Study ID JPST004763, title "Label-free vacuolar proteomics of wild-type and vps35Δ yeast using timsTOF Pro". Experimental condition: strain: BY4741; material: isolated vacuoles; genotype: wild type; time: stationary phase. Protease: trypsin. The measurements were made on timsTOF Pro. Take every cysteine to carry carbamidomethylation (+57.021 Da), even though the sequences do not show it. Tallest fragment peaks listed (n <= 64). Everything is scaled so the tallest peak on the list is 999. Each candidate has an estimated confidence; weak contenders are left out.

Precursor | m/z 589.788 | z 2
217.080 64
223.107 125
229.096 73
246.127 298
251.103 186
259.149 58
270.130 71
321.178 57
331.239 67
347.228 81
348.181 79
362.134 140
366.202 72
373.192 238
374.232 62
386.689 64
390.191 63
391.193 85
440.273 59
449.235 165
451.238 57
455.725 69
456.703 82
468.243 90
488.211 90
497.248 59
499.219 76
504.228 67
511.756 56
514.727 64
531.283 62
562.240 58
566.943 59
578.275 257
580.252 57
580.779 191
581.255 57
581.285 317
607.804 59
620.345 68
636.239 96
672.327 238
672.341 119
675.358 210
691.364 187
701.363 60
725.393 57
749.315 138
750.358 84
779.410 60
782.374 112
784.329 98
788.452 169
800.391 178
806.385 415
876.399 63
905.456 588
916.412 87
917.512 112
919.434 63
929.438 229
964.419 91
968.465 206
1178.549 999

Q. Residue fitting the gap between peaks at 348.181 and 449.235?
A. Measured gap 101.054 versus residue mass 101.048: a match to threonine (T).

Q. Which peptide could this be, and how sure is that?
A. CLVDLETSNK
How sure: secure

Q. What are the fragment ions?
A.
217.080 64 unassigned
223.107 125 unassigned
229.096 73 unassigned
246.127 298 a2
251.103 186 unassigned
259.149 58 unassigned
270.130 71 unassigned
321.178 57 unassigned
331.239 67 unassigned
347.228 81 unassigned
348.181 79 y3
362.134 140 unassigned
366.202 72 unassigned
373.192 238 b3
374.232 62 unassigned
386.689 64 unassigned
390.191 63 unassigned
391.193 85 unassigned
440.273 59 unassigned
449.235 165 y4
451.238 57 unassigned
455.725 69 unassigned
456.703 82 unassigned
468.243 90 unassigned
488.211 90 b4
497.248 59 unassigned
499.219 76 unassigned
504.228 67 unassigned
511.756 56 unassigned
514.727 64 unassigned
531.283 62 unassigned
562.240 58 unassigned
566.943 59 unassigned
578.275 257 y5
580.252 57 unassigned
580.779 191 prec-18^2+
581.255 57 unassigned
581.285 317 prec-17^2+
607.804 59 unassigned
620.345 68 unassigned
636.239 96 unassigned
672.327 238 unassigned
672.341 119 unassigned
675.358 210 unassigned
691.364 187 y6
701.363 60 unassigned
725.393 57 unassigned
749.315 138 unassigned
750.358 84 unassigned
779.410 60 unassigned
782.374 112 unassigned
784.329 98 unassigned
788.452 169 unassigned
800.391 178 unassigned
806.385 415 y7
876.399 63 unassigned
905.456 588 y8
916.412 87 unassigned
917.512 112 unassigned
919.434 63 unassigned
929.438 229 unassigned
964.419 91 unassigned
968.465 206 unassigned
1178.549 999 unassigned

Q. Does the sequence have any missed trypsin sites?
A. There are none.

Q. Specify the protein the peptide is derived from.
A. E3 ubiquitin-protein ligase PEP5 (PEP5, P12868), residues 972 to 981.